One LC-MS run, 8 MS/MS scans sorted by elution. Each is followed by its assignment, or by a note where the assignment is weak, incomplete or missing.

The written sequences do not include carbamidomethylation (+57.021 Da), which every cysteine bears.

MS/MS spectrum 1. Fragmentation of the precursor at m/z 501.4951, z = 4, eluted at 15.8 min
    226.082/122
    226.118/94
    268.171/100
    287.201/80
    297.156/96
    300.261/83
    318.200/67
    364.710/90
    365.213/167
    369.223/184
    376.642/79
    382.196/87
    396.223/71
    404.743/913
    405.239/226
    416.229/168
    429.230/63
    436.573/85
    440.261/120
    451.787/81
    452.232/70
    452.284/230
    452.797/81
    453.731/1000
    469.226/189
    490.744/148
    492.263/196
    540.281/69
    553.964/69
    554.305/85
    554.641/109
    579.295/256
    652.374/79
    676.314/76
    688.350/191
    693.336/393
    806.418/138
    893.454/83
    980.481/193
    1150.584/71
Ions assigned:
693.336 → y6
579.295 → y5
492.263 → y4
980.481 → y9
688.350 → y13++
416.229 → y16++++
490.744 → y9++
806.418 → y7
554.641 → y16+++
268.171 → y2
297.156 → int PQA
893.454 → y8
287.201 → int PGK(+4)
676.314 → y6-NH3
396.223 → int PQAV
1150.584 → y11
540.281 → y10++
Putative peptide: SSS(ph)PGK(+4)PQAVSSLNSSHSR(+6) (more likely than not, 70%) or SS(ph)SPGK(+4)PQAVSSLNSSHSR(+6) (less likely, 20%) or S(ph)SSPGK(+4)PQAVSSLNSSHSR(+6) (less likely, 10%)
Too few site-determining ions to place the modification firmly.

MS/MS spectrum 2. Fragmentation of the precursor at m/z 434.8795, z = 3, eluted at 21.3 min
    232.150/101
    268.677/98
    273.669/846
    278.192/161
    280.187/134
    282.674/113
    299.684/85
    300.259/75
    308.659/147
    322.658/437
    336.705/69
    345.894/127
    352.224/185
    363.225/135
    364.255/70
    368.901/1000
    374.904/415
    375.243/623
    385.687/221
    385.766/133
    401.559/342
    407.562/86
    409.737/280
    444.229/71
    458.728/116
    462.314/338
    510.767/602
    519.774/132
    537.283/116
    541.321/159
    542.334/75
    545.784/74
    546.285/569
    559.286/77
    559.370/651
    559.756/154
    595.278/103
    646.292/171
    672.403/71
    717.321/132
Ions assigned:
375.243 → y3
510.767 → y9-H3PO4++
546.285 → y10-H3PO4++
409.737 → y7-H3PO4++
352.224 → y6-H3PO4++
278.192 → y2
541.321 → y5-H3PO4
559.756 → y9++
458.728 → y7++
595.278 → y10++
Putative peptide: LASDDR(+6)PS(ph)PPR(+6) (almost certain, 99%)

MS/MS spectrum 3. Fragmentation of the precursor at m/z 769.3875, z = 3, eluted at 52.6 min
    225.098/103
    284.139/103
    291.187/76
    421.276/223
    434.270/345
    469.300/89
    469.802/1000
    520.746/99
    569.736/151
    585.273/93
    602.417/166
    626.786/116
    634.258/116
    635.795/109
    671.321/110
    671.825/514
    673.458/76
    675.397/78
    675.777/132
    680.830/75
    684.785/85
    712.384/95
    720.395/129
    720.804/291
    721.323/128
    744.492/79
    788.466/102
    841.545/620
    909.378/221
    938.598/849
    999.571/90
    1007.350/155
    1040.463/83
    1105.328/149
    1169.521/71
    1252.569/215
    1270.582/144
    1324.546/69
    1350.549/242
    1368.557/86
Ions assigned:
469.802 → y9++
938.598 → y9
841.545 → y8
1350.549 → b11-H2O
421.276 → y8++
602.417 → y5
569.736 → b9++
1270.582 → b11-H3PO4
675.777 → b11-H2O++
634.258 → b10++
635.795 → b11-H3PO4++
520.746 → b9-H3PO4++
585.273 → b10-H3PO4++
1368.557 → b11
684.785 → b11++
744.492 → y7
673.458 → y6
Putative peptide: K(+4)R(+6)ES(ph)ESESDETPPAAPQLIK(+4) (less likely, 30%) or K(+4)R(+6)ESES(ph)ESDETPPAAPQLIK(+4) (less likely, 30%) or K(+4)R(+6)ESESES(ph)DETPPAAPQLIK(+4) (less likely, 25%)
Too few site-determining ions to place the modification firmly.

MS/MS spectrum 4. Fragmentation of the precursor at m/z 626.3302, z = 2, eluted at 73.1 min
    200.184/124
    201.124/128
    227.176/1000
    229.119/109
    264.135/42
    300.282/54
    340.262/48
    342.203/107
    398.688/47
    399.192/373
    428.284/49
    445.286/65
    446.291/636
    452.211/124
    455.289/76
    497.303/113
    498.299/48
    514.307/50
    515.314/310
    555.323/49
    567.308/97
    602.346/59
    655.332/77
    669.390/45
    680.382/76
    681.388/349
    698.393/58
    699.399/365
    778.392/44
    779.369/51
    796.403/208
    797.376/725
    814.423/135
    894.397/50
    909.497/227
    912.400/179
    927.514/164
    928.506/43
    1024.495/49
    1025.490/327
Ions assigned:
227.176 → b2
797.376 → y7
446.291 → y4
399.192 → y7++
699.399 → y7-H3PO4
1025.490 → y9
515.314 → y5-H3PO4
912.400 → y8
927.514 → y9-H3PO4
814.423 → y8-H3PO4
201.124 → int LD-CO
229.119 → int LD
342.203 → int LLD
455.289 → b4
602.346 → y6-H3PO4
779.369 → y7-H2O
894.397 → y8-H2O
428.284 → y4-H2O
340.262 → b3
Putative peptide: LLLDPSS(ph)PPTK(+4) (highly likely, 90%) or LLLDPS(ph)SPPTK(+4) (less likely, 5%)
Too few site-determining ions to place the modification firmly.

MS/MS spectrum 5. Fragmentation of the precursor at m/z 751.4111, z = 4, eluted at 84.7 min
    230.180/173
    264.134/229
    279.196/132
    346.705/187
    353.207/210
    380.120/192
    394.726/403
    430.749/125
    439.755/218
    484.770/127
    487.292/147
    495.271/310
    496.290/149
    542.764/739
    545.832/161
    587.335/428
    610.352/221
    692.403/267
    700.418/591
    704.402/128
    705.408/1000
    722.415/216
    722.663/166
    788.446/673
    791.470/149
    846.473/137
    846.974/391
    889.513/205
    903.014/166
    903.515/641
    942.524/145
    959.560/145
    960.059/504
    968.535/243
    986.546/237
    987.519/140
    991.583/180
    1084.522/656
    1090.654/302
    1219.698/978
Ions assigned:
705.408 → y6
1219.698 → b11
542.764 → y9++
788.446 → y7-H3PO4
1084.522 → y9
903.515 → b16++
700.418 → int PK(+4)DEIL
960.059 → b17++
587.335 → int PK(+4)DEI
394.726 → y7-H3PO4++
846.974 → b15++
495.271 → y4
1090.654 → b10
692.403 → b6
986.546 → y9-H3PO4
610.352 → b11++
439.755 → b8++
353.207 → y6++
380.120 → int PTT(ph)
346.705 → b6++
991.583 → b9
230.180 → b2
545.832 → b10++
791.470 → b7
487.292 → b9-H2O++
279.196 → y2
430.749 → b8-H2O++
Putative peptide: K(+4)PLPDHVSIVEPK(+4)DEILPTT(ph)PISEQK(+4) (almost certain, 99%)

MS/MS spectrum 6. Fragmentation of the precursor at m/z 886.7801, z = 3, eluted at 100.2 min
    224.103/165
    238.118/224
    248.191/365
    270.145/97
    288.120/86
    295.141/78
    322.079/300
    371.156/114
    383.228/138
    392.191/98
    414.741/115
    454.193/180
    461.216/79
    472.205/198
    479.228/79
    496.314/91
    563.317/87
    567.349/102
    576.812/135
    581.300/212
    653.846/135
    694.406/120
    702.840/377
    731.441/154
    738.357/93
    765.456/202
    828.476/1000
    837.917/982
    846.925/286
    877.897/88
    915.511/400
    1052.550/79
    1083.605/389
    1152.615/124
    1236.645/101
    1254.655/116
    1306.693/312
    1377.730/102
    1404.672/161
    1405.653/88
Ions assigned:
828.476 → y8
915.511 → y9
1083.605 → y11
702.840 → y14++
248.191 → y2
1306.693 → y14-H3PO4
322.079 → int PGS(ph)
472.205 → b5-H2O
1404.672 → y14
383.228 → int PTAI
576.812 → y12-H3PO4++
653.846 → y14-H3PO4++
1152.615 → y12-H3PO4
1254.655 → b13
414.741 → y8++
371.156 → b4-H2O
1377.730 → y15-H3PO4
567.349 → int PTAILA
1236.645 → y25++
270.145 → int PTA
738.357 → y15++
496.314 → int PTAIL
288.120 → b3
Putative peptide: ADTTTPTPTAILAPGS(ph)PASPPGSLEPK(+4) (highly likely, 90%)

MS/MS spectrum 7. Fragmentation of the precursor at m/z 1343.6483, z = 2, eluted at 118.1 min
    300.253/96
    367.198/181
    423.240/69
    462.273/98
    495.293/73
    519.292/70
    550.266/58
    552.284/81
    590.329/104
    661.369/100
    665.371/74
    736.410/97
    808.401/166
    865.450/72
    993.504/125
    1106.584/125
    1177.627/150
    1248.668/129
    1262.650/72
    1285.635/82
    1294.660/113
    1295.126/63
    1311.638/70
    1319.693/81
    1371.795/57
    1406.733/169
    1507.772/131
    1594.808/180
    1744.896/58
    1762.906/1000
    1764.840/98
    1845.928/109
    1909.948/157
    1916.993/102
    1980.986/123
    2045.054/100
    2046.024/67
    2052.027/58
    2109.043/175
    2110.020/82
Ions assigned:
1762.906 → y18
367.198 → b4-H3PO4
1594.808 → y16
2109.043 → y22
1406.733 → y14
1909.948 → y19
1177.627 → y11
1507.772 → y15
1248.668 → y12
1106.584 → y10
993.504 → y9
1980.986 → y20
1294.660 → precursor-H3PO4++
736.410 → y7
1319.693 → y13
552.284 → y5
665.371 → y6
865.450 → y8
423.240 → y4
1295.126 → y26++
2052.027 → y21
1744.896 → y18-H2O
Putative peptide: PSS(ph)LLGAAM(ox)PASTSAAALQEALENAGR(+6) (about even, 60%) or PS(ph)SLLGAAM(ox)PASTSAAALQEALENAGR(+6) (about even, 40%)
Too few site-determining ions to place the modification firmly.

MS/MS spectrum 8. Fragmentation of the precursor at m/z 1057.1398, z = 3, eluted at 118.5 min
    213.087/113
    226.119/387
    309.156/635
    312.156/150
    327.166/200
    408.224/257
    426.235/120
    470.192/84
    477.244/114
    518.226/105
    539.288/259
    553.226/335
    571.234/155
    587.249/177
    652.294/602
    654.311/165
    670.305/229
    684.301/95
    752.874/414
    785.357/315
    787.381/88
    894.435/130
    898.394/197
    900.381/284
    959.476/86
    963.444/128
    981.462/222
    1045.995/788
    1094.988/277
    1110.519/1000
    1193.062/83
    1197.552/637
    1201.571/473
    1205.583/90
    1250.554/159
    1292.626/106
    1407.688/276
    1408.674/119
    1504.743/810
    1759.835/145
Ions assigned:
1110.519 → y9
1504.743 → y13
1045.995 → y19-H3PO4++
1197.552 → y10
309.156 → int PQT-H2O
652.294 → b6-H2O
1201.571 → y22-H3PO4++
752.874 → y13++
226.119 → int PQ
553.226 → b5-H2O
785.357 → y6
900.381 → y7
1094.988 → y19++
1407.688 → y12
539.288 → y4
670.305 → b6
327.166 → int PQT
654.311 → y5
1250.554 → y22++
571.234 → b5
312.156 → int VPD
1759.835 → y16-H3PO4
963.444 → b9-H2O
426.235 → int PQTV
213.087 → int PD
1292.626 → y11-H2O
518.226 → int PSFGE
787.381 → y14-H3PO4++
470.192 → b4
Putative peptide: DEPQTVPDVPSFGES(ph)PPLSPIDMDTQER(+6) (highly likely, 95%)

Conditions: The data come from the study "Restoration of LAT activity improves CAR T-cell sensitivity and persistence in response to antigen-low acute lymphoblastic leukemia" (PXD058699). Sample species: Homo sapiens. The study asks why CD22BBz CAR T-cells respond poorly to antigen-low leukemia, using SILAC phosphoproteomics. CD22BBz CAR Jurkat cells were co-incubated for 15 minutes with NALM6 cells expressing wild-type or low CD22. Heavy and light CAR-Jurkat cells were mixed per replicate, with label-flip in two of four replicates. The sample: strain: Jurkat (CD22BBz CAR clone) co-incubated with NALM6; material: cells; time: 15 min co-incubation; extract: phosphopeptides (TiO2 and Fe-NTA enrichment); fraction: high pH fraction 5. Protein cleavage by trypsin. Instrument = Q Exactive HF-X; fragmentation = HCD.